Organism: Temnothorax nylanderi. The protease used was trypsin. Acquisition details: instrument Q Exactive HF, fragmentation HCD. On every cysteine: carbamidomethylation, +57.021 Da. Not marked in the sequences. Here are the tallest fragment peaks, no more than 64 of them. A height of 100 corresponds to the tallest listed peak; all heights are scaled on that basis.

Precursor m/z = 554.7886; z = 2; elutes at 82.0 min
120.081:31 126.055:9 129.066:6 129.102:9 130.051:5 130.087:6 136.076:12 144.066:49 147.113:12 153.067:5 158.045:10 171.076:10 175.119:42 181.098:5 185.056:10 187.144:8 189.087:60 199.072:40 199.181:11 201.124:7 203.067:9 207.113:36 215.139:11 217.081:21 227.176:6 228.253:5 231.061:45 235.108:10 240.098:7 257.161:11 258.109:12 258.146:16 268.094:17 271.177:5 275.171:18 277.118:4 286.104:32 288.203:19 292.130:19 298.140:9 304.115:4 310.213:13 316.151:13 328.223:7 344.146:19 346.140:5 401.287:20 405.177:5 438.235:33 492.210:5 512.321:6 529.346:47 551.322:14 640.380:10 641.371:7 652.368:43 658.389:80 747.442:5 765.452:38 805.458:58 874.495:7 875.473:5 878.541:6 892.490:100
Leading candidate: DTSFEQLIR
ID confidence: confident, 99%
Mods: none | Molecular formula: C48H77N13O17 | Theoretical neutral mass: 1107.5560 Da | Mass error: +6.0 ppm | Share of listed intensity explained: 58% | Stretches of unproven order: D1-T2
Labelled peaks:
120.081 31 Imm-F
126.055 9 n/a
129.066 6 n/a
129.102 9 n/a
130.051 5 n/a
130.087 6 n/a
136.076 12 n/a
144.066 49 n/a
147.113 12 n/a
153.067 5 n/a
158.045 10 n/a
171.076 10 n/a
175.119 42 y1
181.098 5 n/a
185.056 10 n/a
187.144 8 n/a
189.087 60 a2
199.072 40 b2-H2O
199.181 11 int(LI-CO)
201.124 7 n/a
203.067 9 n/a
207.113 36 int(SF-CO)
215.139 11 n/a
217.081 21 b2
227.176 6 int(LI)
228.253 5 n/a
231.061 45 n/a
235.108 10 int(SF)
240.098 7 int(EQ-H2O)
257.161 11 n/a
258.109 12 int(EQ)
258.146 16 n/a
268.094 17 n/a
271.177 5 y2-NH3
275.171 18 n/a
277.118 4 int(FE)
286.104 32 b3-H2O
288.203 19 y2
292.130 19 n/a
298.140 9 n/a
304.115 4 b3
310.213 13 n/a
316.151 13 n/a
328.223 7 n/a
344.146 19 n/a
346.140 5 n/a
401.287 20 y3
405.177 5 int(FEQ)
438.235 33 y7-NH3++
492.210 5 int(SFEQ)
512.321 6 y4-NH3
529.346 47 y4
551.322 14 n/a
640.380 10 y5-H2O
641.371 7 n/a
652.368 43 n/a
658.389 80 y5
747.442 5 n/a
765.452 38 n/a
805.458 58 y6
874.495 7 n/a
875.473 5 n/a
878.541 6 n/a
892.490 100 y7